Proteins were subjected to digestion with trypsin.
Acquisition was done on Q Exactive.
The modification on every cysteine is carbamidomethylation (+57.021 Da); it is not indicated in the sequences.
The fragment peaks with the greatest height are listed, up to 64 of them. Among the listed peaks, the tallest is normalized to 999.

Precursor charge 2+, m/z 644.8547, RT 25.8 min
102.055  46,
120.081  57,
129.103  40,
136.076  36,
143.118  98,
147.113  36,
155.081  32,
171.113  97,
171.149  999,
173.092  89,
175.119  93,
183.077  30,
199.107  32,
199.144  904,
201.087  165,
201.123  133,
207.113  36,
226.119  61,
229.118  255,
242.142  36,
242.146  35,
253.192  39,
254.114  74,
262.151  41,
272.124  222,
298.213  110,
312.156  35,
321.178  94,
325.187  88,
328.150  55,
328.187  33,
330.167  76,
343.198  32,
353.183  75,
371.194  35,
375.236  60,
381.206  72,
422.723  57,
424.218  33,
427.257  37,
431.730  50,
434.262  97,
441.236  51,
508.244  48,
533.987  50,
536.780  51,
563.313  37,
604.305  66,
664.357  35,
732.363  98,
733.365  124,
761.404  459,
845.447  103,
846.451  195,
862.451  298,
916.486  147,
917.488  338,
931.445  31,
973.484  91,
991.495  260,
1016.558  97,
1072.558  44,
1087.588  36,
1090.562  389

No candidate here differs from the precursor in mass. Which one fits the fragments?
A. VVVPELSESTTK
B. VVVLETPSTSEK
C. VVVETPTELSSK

Select C (VVVETPTELSSK).

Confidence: 99%
Assignments: a2 at 171.15; b2 at 199.14; y7 at 761.40; y10 at 1090.56; y8 at 862.45; y9 at 991.50; int(VE) at 229.12; int(LS) at 201.12; b3 at 298.21; y4 at 434.26; int(TP-CO) at 171.11; y3 at 321.18; y9-H2O at 973.48; int(VET) at 330.17; y7^2 at 381.21; y8-H2O^2 at 422.72; int(ETP) at 328.15; y10-H2O^2 at 536.78; int(PTEL) at 441.24; y8^2 at 431.73; E immonium at 102.06; y10-H2O at 1072.56; y1-H2O at 129.10; b4 at 427.26; y1 at 147.11; y6 at 664.36; int(VET-H2O) at 312.16; int(VVE) at 328.19; int(TP) at 199.11